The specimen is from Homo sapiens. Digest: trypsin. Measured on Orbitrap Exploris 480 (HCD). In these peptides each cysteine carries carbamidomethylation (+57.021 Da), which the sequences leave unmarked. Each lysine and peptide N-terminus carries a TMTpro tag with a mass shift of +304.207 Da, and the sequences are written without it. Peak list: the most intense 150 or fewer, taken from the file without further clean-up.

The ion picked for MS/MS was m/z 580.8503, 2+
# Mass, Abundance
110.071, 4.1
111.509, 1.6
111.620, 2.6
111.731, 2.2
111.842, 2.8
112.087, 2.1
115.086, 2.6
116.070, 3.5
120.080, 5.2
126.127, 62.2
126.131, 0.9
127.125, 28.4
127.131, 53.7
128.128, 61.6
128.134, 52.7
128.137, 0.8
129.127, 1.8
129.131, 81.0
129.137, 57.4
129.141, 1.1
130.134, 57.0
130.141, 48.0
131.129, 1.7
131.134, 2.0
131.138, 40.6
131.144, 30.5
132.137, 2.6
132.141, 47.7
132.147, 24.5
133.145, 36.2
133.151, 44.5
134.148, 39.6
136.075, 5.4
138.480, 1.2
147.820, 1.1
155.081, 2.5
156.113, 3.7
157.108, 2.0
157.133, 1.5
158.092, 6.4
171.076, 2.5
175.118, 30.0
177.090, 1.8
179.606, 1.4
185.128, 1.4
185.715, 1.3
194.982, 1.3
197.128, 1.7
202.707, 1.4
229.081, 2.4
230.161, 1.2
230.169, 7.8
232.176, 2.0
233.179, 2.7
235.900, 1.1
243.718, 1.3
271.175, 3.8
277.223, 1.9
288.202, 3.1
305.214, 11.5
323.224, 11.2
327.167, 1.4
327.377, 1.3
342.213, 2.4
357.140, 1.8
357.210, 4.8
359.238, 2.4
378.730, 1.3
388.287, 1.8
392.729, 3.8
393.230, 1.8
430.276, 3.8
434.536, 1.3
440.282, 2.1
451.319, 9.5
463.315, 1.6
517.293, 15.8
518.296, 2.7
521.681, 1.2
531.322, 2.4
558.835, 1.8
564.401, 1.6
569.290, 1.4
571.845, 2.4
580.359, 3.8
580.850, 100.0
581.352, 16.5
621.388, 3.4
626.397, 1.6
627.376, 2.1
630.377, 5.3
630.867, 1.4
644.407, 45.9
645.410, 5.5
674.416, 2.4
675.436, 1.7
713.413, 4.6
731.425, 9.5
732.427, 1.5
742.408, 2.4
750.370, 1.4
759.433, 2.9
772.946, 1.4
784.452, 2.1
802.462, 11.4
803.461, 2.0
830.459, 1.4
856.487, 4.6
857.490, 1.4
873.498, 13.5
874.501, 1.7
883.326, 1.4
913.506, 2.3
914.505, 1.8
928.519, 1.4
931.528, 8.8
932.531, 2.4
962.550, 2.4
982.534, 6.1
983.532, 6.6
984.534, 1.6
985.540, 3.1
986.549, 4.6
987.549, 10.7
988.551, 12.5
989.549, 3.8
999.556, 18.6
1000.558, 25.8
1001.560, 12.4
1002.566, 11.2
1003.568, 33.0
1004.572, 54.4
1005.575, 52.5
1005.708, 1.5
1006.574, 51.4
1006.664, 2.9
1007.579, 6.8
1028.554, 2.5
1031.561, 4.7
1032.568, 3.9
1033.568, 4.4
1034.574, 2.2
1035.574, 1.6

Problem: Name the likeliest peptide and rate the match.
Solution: PDLTAALR, probability 99%

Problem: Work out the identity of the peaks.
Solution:
y1+: 175.118
y2+: 288.202
y3+: 359.238
y4+: 430.276
y5+: 531.322
y6+: 644.407
y7+: 759.433
b2+: 517.293
b3+: 630.377
b4+: 731.425
b5+: 802.462
b6+: 873.498
y1-H2O+: 157.108
y1-NH3+: 158.092
y2-NH3+: 271.175
y3-NH3+: 342.213
y6-H2O+: 626.397
y6-NH3+: 627.376
y7-NH3+: 742.408
b4-H2O+: 713.413
b5-H2O+: 784.452
p-H2O++: 571.845
p++: 580.850
int(LTAA): 357.210
imm(R-NH3): 112.087
intact tag: 305.214
reporter ion: 126.127
reporter ion: 126.131
reporter ion: 127.125
reporter ion: 127.131
reporter ion: 128.128
reporter ion: 128.134
reporter ion: 128.137
reporter ion: 129.127
reporter ion: 129.131
reporter ion: 129.137
reporter ion: 129.141
reporter ion: 130.134
reporter ion: 130.141
reporter ion: 131.134
reporter ion: 131.138
reporter ion: 131.144
reporter ion: 132.137
reporter ion: 132.141
reporter ion: 132.147
reporter ion: 133.145
reporter ion: 133.151
reporter ion: 134.148
b2+ M+1: 518.296
p++ M+1: 581.352
y6+ M+1: 645.410
b4+ M+1: 732.427
b5+ M+1: 803.461
b6+ M+1: 874.501

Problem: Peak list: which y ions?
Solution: y1, y2, y3, y4, y5, y6 and y7.

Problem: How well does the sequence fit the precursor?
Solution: The error is -2.2 ppm relative to the theoretical m/z of 580.8516.

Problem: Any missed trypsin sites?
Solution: It has none.